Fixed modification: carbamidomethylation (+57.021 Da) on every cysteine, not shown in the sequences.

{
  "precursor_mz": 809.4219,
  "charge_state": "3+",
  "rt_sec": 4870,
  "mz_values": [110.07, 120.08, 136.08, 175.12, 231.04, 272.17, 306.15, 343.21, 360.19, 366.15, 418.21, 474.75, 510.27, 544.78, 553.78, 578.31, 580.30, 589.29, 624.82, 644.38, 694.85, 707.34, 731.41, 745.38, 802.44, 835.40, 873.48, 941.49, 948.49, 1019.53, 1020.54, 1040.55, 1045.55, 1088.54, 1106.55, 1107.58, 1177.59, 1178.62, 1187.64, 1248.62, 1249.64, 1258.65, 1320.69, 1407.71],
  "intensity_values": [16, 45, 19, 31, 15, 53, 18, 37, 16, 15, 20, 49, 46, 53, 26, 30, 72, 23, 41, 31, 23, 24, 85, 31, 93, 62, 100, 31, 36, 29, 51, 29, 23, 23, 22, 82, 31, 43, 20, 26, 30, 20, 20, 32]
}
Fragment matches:
| m/z | ion |
|---|---|
| 175.12 | y1 +R |
| 272.17 | y2 +P |
| 343.21 | y3 +A |
| 644.38 | y6 +STL |
| 731.41 | y7 +S |
| 802.44 | y8 +A |
| 873.48 | y9 +A |
| 1020.54 | y10 +F |
| 1107.58 | y11 +S |
| 1178.62 | y12 +A |
| 1249.64 | y13 +A |
| 1320.69 | y14 +A |
| 1407.71 | y15 +S |
| 1088.54 | y22^2 |
| 578.31 | b5 |
| 707.34 | b6 +E |
| 835.40 | b7 +Q |
| 418.21 | b7^2 |
| 948.49 | b8 +L |
| 474.75 | b8^2 |
| 1019.53 | b9 +A |
| 510.27 | b9^2 |
| 1106.55 | b10 +S |
| 553.78 | b10^2 |
| 1177.59 | b11 +A |
| 589.29 | b11^2 |
| 1248.62 | b12 +A |
| 624.82 | b12^2 |
| 544.78 | b10-18^2 |
| 580.30 | b11-18^2 |
| 694.85 | b14-18^2 |
| 306.15 | ASF internal |
| 110.07 | immonium H |
| 120.08 | immonium F |
Possible identities:
1) HLAQQEQLASAAASFAASSTLAPR: 99%
PTMs: none | Elemental formula: C104H168N32O35 | Calculated monoisotopic mass: 2425.2350 Da | Precursor mass error: +3.7 ppm | Protein: Enhancer of polycomb-like protein (TGME49_225000, S8EXA0) | Position in protein: 970-993 | Measured neutral mass: 2425.244 Da | Residues whose order the peaks leave open: H1-L2, A3-Q5, S19-L21

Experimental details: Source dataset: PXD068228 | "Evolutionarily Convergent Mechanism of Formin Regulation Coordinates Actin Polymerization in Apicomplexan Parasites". The sample under study is from Toxoplasma gondii ME49. Conditions of this sample: strain: ME49; extract: in-gel tryptic digest. Proteolytic enzyme: trypsin. Acquisition was done on Orbitrap Eclipse.